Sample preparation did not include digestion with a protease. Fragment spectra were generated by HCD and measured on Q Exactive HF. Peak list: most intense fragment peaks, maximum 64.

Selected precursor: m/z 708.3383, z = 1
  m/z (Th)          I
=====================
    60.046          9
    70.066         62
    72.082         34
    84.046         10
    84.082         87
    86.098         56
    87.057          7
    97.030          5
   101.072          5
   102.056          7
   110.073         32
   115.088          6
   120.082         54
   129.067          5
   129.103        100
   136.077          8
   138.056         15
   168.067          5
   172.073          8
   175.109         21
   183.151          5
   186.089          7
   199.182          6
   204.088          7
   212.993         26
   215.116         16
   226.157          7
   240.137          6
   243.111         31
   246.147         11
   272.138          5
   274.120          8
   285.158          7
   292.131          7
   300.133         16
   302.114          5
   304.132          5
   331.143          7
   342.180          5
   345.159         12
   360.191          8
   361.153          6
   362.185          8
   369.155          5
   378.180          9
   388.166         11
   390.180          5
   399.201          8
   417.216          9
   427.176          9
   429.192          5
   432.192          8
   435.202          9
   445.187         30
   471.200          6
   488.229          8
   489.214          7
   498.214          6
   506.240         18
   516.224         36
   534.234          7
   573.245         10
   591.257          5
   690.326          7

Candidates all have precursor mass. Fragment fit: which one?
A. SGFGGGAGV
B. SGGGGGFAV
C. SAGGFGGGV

A, namely SGFGGGAGV. Matched ions (b and y): 7 for A, 1 for B and 3 for C.

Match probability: 99%
What each peak is: 175.11 y(2) | 246.15 y(3) | 360.19 y(5) | 417.22 y(6) | 292.13 b(3) | 534.23 b(7) | 591.26 b(8) | 285.16 y(4)-H2O | 331.14 b(4)-H2O | 388.17 b(5)-H2O | 445.19 b(6)-H2O | 516.22 b(7)-H2O | 573.25 b(8)-H2O | 60.05 a(1) | 506.24 a(7) | 690.33 p-H2O | 172.07 internal GGG | 186.09 internal GGA | 243.11 internal GGGA | 72.08 immonium V | 120.08 immonium F